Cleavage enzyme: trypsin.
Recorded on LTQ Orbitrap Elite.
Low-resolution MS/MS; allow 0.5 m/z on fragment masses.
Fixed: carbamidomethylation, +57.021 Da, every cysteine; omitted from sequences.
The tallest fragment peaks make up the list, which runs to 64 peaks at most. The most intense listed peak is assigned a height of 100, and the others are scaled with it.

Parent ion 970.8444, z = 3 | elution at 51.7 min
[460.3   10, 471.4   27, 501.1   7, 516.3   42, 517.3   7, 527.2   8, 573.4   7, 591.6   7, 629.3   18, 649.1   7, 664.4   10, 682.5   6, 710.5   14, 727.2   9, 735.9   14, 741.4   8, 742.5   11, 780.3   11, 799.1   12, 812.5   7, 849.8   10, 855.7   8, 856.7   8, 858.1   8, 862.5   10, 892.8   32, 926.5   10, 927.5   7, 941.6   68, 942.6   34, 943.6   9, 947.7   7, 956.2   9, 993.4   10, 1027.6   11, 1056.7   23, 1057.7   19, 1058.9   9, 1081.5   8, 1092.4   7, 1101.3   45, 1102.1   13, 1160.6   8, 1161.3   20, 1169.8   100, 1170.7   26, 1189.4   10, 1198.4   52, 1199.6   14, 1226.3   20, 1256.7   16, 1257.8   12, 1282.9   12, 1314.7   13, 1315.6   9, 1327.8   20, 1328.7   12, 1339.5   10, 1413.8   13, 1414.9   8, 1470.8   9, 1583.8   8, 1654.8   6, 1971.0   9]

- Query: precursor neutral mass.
  2909.511 Da = 3 × (m/z − 1.00728).

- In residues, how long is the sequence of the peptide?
  Its length is 28 residues.

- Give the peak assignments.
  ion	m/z
y5	516.3
y6	629.3
y9	941.6
y9++	471.4
y10	1056.7
y12	1256.7
y13	1327.8
y13++	664.4
y16++	799.1
y20++	993.4
y22++	1101.3
y24++	1226.3
y25++	1282.9
y25+++	855.7
b4	460.3
b5	573.4
b6	710.5
b8	926.5
b9	1027.6
b12	1314.7
b13	1413.8
b14	1470.8
b14++	735.9
b15	1583.8
b16	1654.8
b23++	1198.4
b26++	1339.5
y23-H2O++	1160.6
b10-NH3	1081.5
b17-H2O++	862.5
a6	682.5
y23+++ or b7-NH3	780.3
y23++ or y11	1169.8
y5 iso1	517.3
b8 iso1	927.5
y12 iso1	1257.8
b12 iso1	1315.6
y13 iso1	1328.7
b13 iso1	1414.9

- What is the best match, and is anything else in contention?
  AFQLLHSETATDVGIASIDPSKLPGQSK, 0.99

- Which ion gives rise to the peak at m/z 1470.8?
  At m/z 1470.8: b14, corresponding to the first 14 residues (AFQLLHSETATDVG), charge 1+.

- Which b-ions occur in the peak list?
  b4, b5, b6, b8, b9, b12, b13, b14, b15, b16, b23 and b26.